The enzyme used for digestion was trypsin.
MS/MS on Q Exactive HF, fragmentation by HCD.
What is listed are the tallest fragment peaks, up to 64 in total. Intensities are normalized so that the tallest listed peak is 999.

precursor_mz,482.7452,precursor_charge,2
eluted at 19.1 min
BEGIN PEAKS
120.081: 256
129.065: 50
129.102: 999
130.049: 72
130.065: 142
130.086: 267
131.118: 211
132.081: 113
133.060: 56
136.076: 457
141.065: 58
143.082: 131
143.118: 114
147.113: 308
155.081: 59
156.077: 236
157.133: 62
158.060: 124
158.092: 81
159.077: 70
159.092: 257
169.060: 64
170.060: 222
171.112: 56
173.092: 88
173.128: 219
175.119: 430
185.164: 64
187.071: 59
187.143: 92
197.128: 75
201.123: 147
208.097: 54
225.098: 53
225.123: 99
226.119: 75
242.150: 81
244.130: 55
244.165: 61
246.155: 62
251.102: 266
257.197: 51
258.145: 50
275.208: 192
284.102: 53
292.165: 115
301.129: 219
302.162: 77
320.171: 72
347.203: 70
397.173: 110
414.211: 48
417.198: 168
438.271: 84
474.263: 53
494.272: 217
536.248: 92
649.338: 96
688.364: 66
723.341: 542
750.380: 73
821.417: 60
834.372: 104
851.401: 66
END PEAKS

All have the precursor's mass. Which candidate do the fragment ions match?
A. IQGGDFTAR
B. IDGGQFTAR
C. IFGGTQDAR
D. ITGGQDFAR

The answer is A. b and y ions with a match: 7 for A, 5 for B, 3 for C and 3 for D.

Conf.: 0.99
Identified fragments: 120.081 imm(F); 158.092 y1-NH3; 175.119 y1; 225.123 b2-NH3; 242.150 b2; 246.155 y2; 347.203 y3; 417.198 y8-H2O 2+; 494.272 y4; 723.341 y7; 834.372 y8-NH3; 851.401 y8